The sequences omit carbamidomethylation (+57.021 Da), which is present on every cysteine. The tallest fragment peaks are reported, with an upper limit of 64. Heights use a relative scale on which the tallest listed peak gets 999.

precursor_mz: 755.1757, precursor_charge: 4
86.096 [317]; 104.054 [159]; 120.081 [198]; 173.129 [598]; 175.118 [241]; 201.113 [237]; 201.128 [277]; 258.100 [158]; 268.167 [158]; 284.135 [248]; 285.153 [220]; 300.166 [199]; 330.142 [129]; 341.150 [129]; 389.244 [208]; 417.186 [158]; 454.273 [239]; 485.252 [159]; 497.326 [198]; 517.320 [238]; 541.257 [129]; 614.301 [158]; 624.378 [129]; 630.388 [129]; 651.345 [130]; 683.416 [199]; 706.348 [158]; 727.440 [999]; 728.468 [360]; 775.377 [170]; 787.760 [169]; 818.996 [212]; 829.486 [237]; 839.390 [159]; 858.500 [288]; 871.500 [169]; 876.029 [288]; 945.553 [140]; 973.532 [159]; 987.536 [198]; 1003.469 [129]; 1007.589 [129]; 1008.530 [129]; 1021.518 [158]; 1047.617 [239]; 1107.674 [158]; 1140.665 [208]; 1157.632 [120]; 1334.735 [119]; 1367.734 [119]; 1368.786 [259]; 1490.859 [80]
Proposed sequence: SLVITAGPWTNQLLRPLGIEMPLQTLR, probability 90%
Modified residues: none
Formula: C137H229N37O37S
Monoisotopic mass: 3016.6896 Da
Matched intensity: 34%
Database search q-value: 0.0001
From protein: Peroxisomal sarcosine oxidase (PIPOX, Q9P0Z9)
Residues: 197-223
Taxon: Homo sapiens
Measured neutral mass: 3016.674 Da
Marked peaks:
imm(L/I) 86.10
imm(M) 104.05
a2 173.13
y1 175.12
y3 389.24
b7-H2O 624.38
y5 630.39
y6 727.44
y14++ 819.00
y7 858.50
y8 987.54
b19-NH3++ 1007.59
y10 1157.63

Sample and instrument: Species: Homo sapiens. Sample conditions: material: induced pluripotent stem cells; strain: 32R1-P32. For digestion, trypsin was used. Acquisition was done on TripleTOF 5600.